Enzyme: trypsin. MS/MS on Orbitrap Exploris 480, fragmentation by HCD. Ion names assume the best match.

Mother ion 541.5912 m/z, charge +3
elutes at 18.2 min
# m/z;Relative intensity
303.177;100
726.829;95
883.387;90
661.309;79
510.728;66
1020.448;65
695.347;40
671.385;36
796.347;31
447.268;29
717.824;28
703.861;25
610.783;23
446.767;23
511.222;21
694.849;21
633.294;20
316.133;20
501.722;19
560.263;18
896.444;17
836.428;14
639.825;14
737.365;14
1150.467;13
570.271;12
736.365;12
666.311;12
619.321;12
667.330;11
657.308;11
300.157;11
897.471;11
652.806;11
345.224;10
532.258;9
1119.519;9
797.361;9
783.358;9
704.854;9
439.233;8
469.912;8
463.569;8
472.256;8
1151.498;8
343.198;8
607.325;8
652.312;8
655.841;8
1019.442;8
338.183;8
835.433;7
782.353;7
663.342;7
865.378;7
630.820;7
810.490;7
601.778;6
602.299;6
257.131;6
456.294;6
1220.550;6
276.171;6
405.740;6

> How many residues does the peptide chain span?
A total of 14 residues.

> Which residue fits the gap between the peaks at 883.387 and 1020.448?
It works out to 137.061, which fits histidine (H) (residue mass 137.059).

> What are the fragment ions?
y2 = 303.177, int TVH = 338.183, int TTVH = 439.233, y8-H2O 2+ = 501.722, y8 2+ = 510.728, y9 2+ = 560.263, y10-H2O 2+ = 601.778, y10 2+ = 610.783, y5 = 633.294, y11-H2O 2+ = 652.312, y11-NH3 2+ = 652.806, y11 2+ = 661.309, y12-H2O 2+ = 717.824, y12 2+ = 726.829, y6 = 796.347, y7-H2O = 865.378, y7 = 883.387, y8 = 1020.448, y9 = 1119.519, y10 = 1220.550

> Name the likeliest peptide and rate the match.
GLMTTVHSYTNDQR
Confidence: 99%

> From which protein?
Glyceraldehyde-3-phosphate dehydrogenase (BHS09_13545, A0A4Y6ATE4), residues 174 to 187 (not unique: other genes encoding it, 1).

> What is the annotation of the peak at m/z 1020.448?
m/z 1020.448 is identified as y8, representing the last 8 residues (HSYTNDQR), charge 1+.

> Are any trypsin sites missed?
No, none.